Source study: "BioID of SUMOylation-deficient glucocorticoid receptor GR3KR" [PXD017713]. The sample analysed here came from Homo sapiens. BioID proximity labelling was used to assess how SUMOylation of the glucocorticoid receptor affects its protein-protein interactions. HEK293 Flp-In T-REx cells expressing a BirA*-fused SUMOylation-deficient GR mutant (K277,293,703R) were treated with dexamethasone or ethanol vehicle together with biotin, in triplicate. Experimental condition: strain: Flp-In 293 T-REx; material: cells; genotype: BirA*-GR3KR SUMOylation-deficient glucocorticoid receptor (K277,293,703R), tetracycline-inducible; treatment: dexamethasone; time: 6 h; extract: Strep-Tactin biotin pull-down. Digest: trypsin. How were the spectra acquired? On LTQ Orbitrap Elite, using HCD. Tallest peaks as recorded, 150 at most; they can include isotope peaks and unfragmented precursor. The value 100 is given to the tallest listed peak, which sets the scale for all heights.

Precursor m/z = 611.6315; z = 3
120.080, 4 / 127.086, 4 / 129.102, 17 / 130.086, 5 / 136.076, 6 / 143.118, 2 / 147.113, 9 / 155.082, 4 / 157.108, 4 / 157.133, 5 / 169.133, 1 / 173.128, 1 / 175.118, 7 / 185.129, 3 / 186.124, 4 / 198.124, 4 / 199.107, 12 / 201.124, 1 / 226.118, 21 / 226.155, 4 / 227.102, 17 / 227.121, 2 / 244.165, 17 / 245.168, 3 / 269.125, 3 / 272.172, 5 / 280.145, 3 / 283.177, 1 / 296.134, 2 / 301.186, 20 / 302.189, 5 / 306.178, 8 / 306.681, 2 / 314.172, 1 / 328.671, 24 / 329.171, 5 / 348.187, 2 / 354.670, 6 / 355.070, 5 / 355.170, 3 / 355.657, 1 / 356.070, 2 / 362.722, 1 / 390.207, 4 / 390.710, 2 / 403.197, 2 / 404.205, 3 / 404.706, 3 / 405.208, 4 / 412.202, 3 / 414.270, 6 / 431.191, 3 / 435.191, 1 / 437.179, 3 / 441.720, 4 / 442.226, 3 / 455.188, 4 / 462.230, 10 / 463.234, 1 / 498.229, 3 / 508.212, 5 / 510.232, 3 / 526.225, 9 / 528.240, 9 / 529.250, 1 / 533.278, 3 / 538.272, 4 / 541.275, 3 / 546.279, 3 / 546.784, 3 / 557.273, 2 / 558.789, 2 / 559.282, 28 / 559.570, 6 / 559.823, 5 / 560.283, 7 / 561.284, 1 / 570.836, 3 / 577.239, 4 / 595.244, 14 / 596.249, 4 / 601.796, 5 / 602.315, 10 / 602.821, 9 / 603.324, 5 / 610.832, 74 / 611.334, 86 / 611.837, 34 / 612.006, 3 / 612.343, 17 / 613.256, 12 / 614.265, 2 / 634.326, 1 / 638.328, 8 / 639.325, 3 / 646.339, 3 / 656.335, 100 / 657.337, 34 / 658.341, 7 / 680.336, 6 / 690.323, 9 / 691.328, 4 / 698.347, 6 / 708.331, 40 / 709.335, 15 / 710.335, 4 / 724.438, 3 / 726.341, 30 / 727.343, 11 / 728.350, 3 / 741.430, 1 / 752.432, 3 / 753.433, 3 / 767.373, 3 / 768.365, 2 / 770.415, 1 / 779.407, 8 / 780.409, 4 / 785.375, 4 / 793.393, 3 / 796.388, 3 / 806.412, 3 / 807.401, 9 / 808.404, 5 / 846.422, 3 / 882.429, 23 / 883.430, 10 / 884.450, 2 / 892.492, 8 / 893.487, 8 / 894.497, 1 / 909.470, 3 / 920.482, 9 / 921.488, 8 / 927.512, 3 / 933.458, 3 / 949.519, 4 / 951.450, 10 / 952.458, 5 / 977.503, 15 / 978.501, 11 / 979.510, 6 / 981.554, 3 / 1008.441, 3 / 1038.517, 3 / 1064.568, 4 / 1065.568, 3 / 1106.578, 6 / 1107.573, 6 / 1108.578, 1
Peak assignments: 147.113 y1 +K, 348.187 y4 +GGS, 405.208 y5 +G, 462.230 y6 +G, 559.282 y7 +P, 280.145 y7^2, 656.335 y8 +P, 328.671 y8^2, 785.375 y9 +E, 882.429 y10 +P, 441.720 y10^2, 455.188 b4, 526.225 b5 +A, 613.256 b6 +S, 726.341 b7 +L, 412.202 b8^2 +P, 951.450 b9 +Q, 129.102 y1-H2O, 130.086 y1-NH3, 541.275 y7-H2O, 638.328 y8-H2O, 767.373 y9-H2O, 437.179 b4-H2O, 508.212 b5-H2O, 595.244 b6-H2O, 708.331 b7-H2O, 354.670 b7-H2O^2, 403.197 b8-H2O^2, 498.229 a5, 698.347 a7, 127.086 internal-PG-CO, 155.082 internal-PG, 173.128 internal-SL-CO, 198.124 internal-PQ-CO, 199.107 internal-PE-CO, 201.124 internal-SL, 226.118 internal-PQ, 227.102 internal-PE, 269.125 internal-PGGG, 296.134 internal-SHA, 227.121 internal-PQ iso1, 329.171 y8^2 iso1, 355.170 b7-H2O^2 iso1, 442.226 y10^2 iso1, 463.234 y6 iso1, 560.283 y7 iso1, 561.284 y7 iso2, 596.249 b6-H2O iso1, 614.265 b6 iso1, 657.337 y8 iso1, 658.341 y8 iso2, 709.335 b7-H2O iso1, 710.335 b7-H2O iso2, 727.343 b7 iso1, 728.350 b7 iso2, 883.430 y10 iso1, 952.458 b9 iso1
Plausible peptides:
  ETSHASLPQPEPPGGGGSK, secure
Modified residues: none
Formula: C77H121N23O29
Matched intensity: 48%
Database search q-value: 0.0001
From protein: Transcription factor 20 (TCF20, Q9UGU0)
Residues: 646-664
Protein's organism: Homo sapiens
Observed mass: 1831.873 Da